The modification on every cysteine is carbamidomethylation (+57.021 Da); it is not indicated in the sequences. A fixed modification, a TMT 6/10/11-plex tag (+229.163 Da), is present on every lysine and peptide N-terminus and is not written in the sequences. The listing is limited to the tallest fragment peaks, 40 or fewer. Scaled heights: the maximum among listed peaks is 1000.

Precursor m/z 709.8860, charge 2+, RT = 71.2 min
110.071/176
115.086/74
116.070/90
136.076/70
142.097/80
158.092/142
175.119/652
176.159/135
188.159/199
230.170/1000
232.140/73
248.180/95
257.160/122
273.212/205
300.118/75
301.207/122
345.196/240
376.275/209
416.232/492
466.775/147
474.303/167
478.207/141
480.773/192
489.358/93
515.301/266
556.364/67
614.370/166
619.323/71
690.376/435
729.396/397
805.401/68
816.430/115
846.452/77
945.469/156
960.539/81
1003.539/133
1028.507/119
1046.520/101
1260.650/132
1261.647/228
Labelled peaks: 175.119: y1; 474.303: y4; 690.376: y6; 805.401: y7; 1003.539: y9; 301.207: b1; 416.232: b2; 515.301: b3; 614.370: b4; 729.396: b5; 816.430: b6; 945.469: b7; 1046.520: b8; 158.092: y1-NH3; 257.160: y2-NH3; 1028.507: b8-H2O; 273.212: a1; 230.170: whole tag
Rank 1: ADVVDSETVVR [secure]
Modified residues: only the fixed ones; Formula: C57[13C]4H104N15[15N]O22; Calculated mass: 1417.7616 Da; Explained intensity: 64%; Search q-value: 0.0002; From protein: Epithelial splicing regulatory protein 2 (ESRP2, Q9H6T0); Position in protein: 250-260; Observed mass: 1417.757 Da; Order not fixed by the main ion series: none

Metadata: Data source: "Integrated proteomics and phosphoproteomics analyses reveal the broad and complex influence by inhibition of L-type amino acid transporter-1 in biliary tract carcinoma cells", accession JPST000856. Species: Homo sapiens. Sample details: strain: KKU-213; material: biliary tract cancer cells; extract: whole proteome. The digest was prepared with trypsin. The experiment used Q Exactive as its mass spectrometer.